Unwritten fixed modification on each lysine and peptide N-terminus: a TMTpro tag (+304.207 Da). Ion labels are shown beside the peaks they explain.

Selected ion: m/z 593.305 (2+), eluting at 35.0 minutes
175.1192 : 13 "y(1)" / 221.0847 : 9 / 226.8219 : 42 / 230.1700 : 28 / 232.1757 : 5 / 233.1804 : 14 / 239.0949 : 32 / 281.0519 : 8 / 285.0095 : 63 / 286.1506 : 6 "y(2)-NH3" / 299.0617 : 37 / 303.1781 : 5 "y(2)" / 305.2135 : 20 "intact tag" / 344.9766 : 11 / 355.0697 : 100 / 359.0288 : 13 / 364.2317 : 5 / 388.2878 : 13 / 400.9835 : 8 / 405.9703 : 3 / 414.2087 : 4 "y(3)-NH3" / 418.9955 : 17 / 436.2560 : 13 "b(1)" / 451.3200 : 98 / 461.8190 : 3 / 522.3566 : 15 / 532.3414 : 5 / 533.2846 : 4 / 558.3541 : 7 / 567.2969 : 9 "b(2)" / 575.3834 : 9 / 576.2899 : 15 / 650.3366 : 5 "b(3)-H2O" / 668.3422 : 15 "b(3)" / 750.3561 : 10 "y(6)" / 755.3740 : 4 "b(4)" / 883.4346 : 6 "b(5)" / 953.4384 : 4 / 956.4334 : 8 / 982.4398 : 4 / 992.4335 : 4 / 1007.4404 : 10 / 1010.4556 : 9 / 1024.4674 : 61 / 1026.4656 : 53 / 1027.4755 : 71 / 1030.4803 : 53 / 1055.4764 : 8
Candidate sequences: {"MMTSQQR": "very likely, 90%"}
Mods: only the fixed ones | Monoisotopic mass: 1184.5967 Da | Matched intensity: 12% | Backbone bonds with an ion: 6 of 6 | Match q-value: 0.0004 | Precursor neutral mass: 1184.595 Da | Residues whose order the peaks leave open: none

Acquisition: Protease for the digest: trypsin. The data come from Orbitrap Fusion Lumos.